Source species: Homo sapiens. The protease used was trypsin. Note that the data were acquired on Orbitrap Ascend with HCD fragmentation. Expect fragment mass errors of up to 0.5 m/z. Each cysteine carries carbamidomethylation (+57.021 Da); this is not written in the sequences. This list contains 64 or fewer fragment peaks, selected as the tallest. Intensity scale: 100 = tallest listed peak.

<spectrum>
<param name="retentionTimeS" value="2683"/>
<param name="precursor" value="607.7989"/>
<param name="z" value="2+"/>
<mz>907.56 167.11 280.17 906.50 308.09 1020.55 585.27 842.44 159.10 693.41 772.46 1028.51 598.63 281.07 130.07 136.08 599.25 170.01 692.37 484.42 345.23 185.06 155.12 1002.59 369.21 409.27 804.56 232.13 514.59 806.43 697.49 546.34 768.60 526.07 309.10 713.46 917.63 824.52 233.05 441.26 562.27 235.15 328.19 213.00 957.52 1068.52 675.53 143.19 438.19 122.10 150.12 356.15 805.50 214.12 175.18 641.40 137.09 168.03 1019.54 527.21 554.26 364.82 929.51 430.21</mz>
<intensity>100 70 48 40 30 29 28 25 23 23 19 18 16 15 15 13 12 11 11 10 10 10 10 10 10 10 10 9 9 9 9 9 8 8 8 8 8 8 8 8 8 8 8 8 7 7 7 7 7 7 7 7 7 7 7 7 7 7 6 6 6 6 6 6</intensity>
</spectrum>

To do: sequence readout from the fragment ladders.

At charge 2+, a precursor m/z of 607.7989 gives a neutral mass of 1213.583 Da.

Reading from the C-terminal end, the y series starts at water plus a proton (19.018):
y(n) 155.12: +136.10 = an open gap
y(n) 369.21: +214.09 = a gap, perhaps D + V, or L/I + T
y(n) 484.42: +115.21 = D
y(n) 585.27: +100.85 = T
y(n) 713.46: +128.19 = K/Q
y(n) 842.44: +128.98 = E
y(n) 1028.51: +186.07 = W
Step from the last y ion to MH+: 186.08 = W

Result: WWE(K/Q)TD[gap 214.09][gap 136.10], incomplete where a mass is shown.

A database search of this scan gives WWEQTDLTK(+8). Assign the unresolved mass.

214.09 Da is LT, whose residues add up to 214.132.
136.10 Da is K(+8), whose residues add up to 136.109.
The whole peptide comes to 1213.586 Da, against 1213.583 measured.

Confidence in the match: almost certain, 99%
Ion assignments: y1 at 155.12 | a2 at 345.23 | b2-NH3 at 356.15 | y3 at 369.21 | y4 at 484.42 | y5 at 585.27 | precursor-H2O²⁺ at 598.63 | y6 at 713.46 | y7 at 842.44 | y8 at 1028.51